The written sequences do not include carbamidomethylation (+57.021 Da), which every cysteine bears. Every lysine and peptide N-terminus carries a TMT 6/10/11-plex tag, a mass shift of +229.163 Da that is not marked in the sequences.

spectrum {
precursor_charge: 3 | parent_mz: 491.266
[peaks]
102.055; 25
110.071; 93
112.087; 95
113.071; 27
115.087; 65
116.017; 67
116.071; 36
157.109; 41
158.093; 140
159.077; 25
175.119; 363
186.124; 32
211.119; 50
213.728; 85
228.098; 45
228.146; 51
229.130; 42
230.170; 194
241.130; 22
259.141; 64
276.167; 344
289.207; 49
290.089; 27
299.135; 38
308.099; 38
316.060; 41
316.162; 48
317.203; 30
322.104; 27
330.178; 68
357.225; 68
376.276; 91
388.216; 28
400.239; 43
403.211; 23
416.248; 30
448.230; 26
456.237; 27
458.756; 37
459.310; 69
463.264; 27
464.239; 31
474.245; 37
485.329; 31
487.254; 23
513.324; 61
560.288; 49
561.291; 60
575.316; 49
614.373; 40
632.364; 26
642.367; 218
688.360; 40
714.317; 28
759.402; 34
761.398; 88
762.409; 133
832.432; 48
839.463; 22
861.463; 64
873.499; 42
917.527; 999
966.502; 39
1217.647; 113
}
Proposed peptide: EFFLELTMGR
ID confidence: toss-up, 50%
Observed mass: 1470.776 Da
Assigned peaks:
| m/z | ion |
|---|---|
| 102.055 | imm E |
| 112.087 | imm R-NH3 |
| 157.109 | y1-H2O |
| 158.093 | y1-NH3 |
| 175.119 | y1 |
| 230.170 | whole tag |
| 560.288 | y5-NH3 |
| 966.502 | y8 |

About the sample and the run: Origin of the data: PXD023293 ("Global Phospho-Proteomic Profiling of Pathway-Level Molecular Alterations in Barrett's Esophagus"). Sampled organism(s): Homo sapiens. Sample details: material: esophageal biopsy; multiplexed: Barrett's esophagus, paired adjacent normal and non-Barrett's control biopsies. Cleavage enzyme: trypsin. Run on Q Exactive HF-X. Where isotope peaks gave a fragment's charge, it was converted to its singly charged m/z.